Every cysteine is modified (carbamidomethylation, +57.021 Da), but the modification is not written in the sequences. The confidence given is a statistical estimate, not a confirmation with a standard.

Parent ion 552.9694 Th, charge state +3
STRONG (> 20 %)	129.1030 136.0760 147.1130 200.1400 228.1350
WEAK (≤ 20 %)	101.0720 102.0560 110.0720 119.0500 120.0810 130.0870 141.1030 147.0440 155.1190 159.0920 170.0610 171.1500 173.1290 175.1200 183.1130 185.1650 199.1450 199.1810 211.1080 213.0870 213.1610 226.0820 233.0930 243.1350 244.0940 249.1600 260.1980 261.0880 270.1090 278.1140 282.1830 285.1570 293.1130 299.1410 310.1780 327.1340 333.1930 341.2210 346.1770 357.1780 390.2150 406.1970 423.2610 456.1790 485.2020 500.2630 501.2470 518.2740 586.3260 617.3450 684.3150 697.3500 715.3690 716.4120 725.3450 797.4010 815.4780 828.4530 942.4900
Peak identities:
101.0720,immonium Q
102.0560,immonium E
129.1030,y1-H2O
130.0870,y1-NH3
147.1130,y1
159.0920,immonium W
185.1650,a2
213.1610,b2
285.1570,int(VQG)
310.1780,b3-NH3
333.1930,y2
357.1780,int(LNE)
390.2150,y3
500.2630,y4-H2O
501.2470,y4-NH3
518.2740,y4
617.3450,y5
716.4120,y6
725.3450,b7-H2O
815.4780,y7
Top hit: VLNEGETVVVVQGWK - near certain
PTMs: none; Calculated mass: 1655.8883 Da; Precursor error: -1.1 ppm; Matched intensity: 35%; Bond coverage: 8 of 14; Order not fixed by the main ion series: V1-L2, N3-V8

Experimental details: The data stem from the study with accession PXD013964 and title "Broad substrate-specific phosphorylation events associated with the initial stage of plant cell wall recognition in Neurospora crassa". The origin of the sample is Neurospora crassa. The sample: strain: FGSC 2489; genotype: wild type; medium: Vogel's salts, pre-grown on 2% sucrose; treatment: cellobiose; dose: 0.5%; time: 2 minute. The protease used was trypsin. Run on Q Exactive.